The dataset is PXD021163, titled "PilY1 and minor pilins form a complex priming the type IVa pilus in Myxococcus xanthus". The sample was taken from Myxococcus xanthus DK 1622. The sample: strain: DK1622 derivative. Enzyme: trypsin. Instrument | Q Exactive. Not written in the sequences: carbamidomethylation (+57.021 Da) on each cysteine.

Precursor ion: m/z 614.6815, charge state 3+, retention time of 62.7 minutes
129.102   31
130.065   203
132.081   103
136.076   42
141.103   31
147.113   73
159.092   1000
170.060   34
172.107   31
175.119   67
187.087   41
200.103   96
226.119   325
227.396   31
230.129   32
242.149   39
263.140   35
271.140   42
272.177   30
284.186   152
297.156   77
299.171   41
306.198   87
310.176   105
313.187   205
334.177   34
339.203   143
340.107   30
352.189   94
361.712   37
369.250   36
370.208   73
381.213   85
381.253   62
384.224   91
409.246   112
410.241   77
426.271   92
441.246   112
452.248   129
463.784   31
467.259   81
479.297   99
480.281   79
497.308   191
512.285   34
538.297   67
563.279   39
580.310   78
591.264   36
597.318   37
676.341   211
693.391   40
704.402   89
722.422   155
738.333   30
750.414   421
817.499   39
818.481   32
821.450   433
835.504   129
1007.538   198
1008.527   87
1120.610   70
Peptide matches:
1. QALIAPQLWAGIQAAYK | 0.50
2. QAIIAPQLWAGIQAAYK | 0.50
Mass alone cannot separate the I and L versions.
Neutral mass: 1841.023 Da
Annotation, taking the likeliest candidate: 147.11 is y1 +K; 310.18 is y2 +Y; 381.21 is y3 +A; 452.25 is y4 +A; 580.31 is y5 +Q; 693.39 is y6 +I; 750.41 is y7 +G; 821.45 is y8 +A; 1007.54 is y9 +W; 1120.61 is y10 +L; 200.10 is b2 +QA; 313.19 is b3 +L; 426.27 is b4 +I; 497.31 is b5 +A; 722.42 is b7 +PQ; 835.50 is b8 +L; 129.10 is y1-H2O; 563.28 is y5-NH3; 409.25 is b4-NH3; 479.30 is b5-H2O; 480.28 is b5-NH3; 704.40 is b7-H2O; 817.50 is b8-H2O; 818.48 is b8-NH3; 172.11 is a2; 226.12 is int(PQ); 242.15 is int(QL); 271.14 is int(QAA); 297.16 is int(APQ); 299.17 is int(GIQ); 339.20 is int(PQL); 369.25 is int(ALIA); 370.21 is int(AGIQ); 384.22 is int(IQAA); 410.24 is int(IAPQ); 136.08 is imm. Y; 159.09 is imm. W